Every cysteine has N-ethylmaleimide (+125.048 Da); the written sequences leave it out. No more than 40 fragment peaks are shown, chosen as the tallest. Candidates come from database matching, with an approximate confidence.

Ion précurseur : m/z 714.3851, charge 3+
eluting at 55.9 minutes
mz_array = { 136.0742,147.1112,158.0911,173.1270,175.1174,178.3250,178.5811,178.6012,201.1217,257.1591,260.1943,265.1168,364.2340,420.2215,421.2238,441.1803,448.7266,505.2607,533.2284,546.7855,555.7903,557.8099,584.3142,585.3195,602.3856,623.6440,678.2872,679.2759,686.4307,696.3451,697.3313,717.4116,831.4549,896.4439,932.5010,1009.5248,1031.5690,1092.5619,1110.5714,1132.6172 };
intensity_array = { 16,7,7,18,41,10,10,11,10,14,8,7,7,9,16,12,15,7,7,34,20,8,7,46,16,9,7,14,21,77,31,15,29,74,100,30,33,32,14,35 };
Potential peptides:
- ILHSASTGEITVTNDGATILK (99%)
Modified residues: none
Theoretical neutral mass: 2140.1376 Da
Precursor error: -1.9 ppm
Share of listed intensity explained: 57%
Precursor neutral mass: 2140.133 Da
Interpreted peaks:
147.1112	y1 +K
260.1943	y2 +L
602.3856	y6
717.4116	y7 +D
831.4549	y8 +N
932.5010	y9 +T
1031.5690	y10 +V
1132.6172	y11 +T
364.2340	b3 +ILH
896.4439	b9
448.7266	b9(2+)
1009.5248	b10 +I
1110.5714	b11 +T
555.7903	b11(2+)
557.8099	y11-H2O(2+)
1092.5619	b11-H2O
546.7855	b11-H2O(2+)
173.1270	TV-CO internal
201.1217	TV internal

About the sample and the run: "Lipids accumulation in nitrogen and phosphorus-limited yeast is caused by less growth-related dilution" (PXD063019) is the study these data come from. Organisms in this study: Yarrowia lipolytica and Rhodotorula toruloides. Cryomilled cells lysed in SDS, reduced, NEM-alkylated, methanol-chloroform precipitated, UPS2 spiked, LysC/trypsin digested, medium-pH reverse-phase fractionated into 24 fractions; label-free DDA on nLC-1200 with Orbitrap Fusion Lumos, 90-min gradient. Conditions of this sample: strain: IFO0880; material: cells; method: label-free data-dependent acquisition, Orbitrap Fusion Lumos. The proteins underwent trypsin digestion. Fragmentation type: HCD.